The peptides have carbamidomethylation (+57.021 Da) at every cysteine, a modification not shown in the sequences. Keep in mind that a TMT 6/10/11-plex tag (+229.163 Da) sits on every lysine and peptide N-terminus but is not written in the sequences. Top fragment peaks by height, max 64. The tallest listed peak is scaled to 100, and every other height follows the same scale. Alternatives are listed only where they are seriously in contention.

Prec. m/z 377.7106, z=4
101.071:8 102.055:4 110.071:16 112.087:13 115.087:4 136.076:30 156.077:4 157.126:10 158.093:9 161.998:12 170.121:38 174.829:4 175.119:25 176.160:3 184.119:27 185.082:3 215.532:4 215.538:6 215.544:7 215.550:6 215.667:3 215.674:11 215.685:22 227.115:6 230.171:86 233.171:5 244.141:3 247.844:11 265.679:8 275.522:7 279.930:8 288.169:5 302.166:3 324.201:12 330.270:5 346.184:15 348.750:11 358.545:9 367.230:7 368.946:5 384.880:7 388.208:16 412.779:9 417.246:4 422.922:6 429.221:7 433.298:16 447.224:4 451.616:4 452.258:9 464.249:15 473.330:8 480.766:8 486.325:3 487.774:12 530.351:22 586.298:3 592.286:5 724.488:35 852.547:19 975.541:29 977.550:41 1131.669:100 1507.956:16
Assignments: {"y1+": 175.12, "y3+": 346.18, "b1+": 367.23, "b1++": 184.12, "b2+": 724.49, "b3+": 852.55, "y1-NH3+": 158.09, "y4-CH4SO+": 429.22, "y5-CH4SO+": 592.29, "imm(Q)": 101.07, "imm(H)": 110.07, "imm(R-NH3)": 112.09, "imm(Y)": 136.08, "cleaved tag": 230.17}
Suggested sequence: HKQYM(ox)GNR
Match probability: 98%
Mods: oxidation on M5
Molecular formula: C59[13C]8H108N18[15N]2O17S
Observed mass: 1506.813 Da

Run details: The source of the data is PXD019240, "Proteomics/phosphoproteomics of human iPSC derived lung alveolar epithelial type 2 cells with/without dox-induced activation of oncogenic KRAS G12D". This one is from Homo sapiens. Conditions of this sample: strain: iPSC line with NKX2-1 GFP and SFTPC tdTomato reporters; material: iPSC-derived alveolar epithelial type 2 cells; genotype: doxycycline-inducible KRAS G12D in AAVS1; extract: whole proteome; tmt mix: doxycycline vs vehicle. The sample was digested using trypsin. Which instrument? Q Exactive HF-X. Fragments with a clear isotope pattern were recalculated as singly charged ions.